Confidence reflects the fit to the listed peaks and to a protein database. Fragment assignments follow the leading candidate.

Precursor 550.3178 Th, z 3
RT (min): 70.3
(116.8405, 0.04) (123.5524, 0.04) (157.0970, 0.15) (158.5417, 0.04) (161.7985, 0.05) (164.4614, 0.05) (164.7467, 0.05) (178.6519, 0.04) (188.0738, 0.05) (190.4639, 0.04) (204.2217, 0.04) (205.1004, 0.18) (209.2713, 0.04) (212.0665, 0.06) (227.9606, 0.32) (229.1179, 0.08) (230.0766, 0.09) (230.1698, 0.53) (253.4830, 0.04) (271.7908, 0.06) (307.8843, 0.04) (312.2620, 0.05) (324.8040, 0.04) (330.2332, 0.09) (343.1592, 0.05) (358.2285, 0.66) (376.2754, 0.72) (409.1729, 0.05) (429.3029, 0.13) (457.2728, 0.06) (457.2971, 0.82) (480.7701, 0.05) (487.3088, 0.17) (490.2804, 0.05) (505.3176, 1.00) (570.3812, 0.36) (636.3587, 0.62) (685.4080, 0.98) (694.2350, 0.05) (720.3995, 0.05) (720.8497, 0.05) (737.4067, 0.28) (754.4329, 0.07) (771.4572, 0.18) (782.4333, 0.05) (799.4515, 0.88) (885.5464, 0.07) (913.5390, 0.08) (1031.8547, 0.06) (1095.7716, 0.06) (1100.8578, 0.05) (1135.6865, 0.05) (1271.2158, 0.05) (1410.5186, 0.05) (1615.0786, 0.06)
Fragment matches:
| m/z | ion |
|---|---|
| 376.2754 | y1 |
| 505.3176 | y2 |
| 636.3587 | y3 |
| 737.4067 | y4 |
| 358.2285 | b1 |
| 457.2971 | b2 |
| 570.3812 | b3 |
| 685.4080 | b4 |
| 799.4515 | b5 |
| 487.3088 | y2-H2O |
| 330.2332 | a1 |
| 429.3029 | a2 |
| 771.4572 | a5 |
| 229.1179 | internal LD |
| 230.0766 | internal DN |
| 343.1592 | internal LDN |
| 230.1698 | cleaved tag |
Sequences that fit:
1) [TMT6plex]-QVLDNLTMEK[TMT6plex], confident
Calculated mass: 1647.9271 Da
Precursor mass error: +2.7 ppm
Intensity explained: 76%
Bond coverage: 9 of 9
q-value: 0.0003
Protein: Keratin, type I cytoskeletal 9 (KRT9, P35527)
Position in protein: 262-271
Organism: Homo sapiens

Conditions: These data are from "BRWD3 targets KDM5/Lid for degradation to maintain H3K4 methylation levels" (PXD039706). Taxon: Drosophila melanogaster. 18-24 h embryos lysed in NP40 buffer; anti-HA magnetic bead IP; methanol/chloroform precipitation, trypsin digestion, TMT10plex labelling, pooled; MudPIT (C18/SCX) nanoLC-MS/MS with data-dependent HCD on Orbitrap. Conditions of this sample: material: embryos; time: 18-24 h after egg laying; extract: anti-HA immunoprecipitation; mixed conditions: BRWD3-HA IP and Oregon-R control IP, 3 replicates each. Digestion of the proteins employed trypsin. The fragmentation method was HCD, and the measurements were made on Orbitrap Fusion.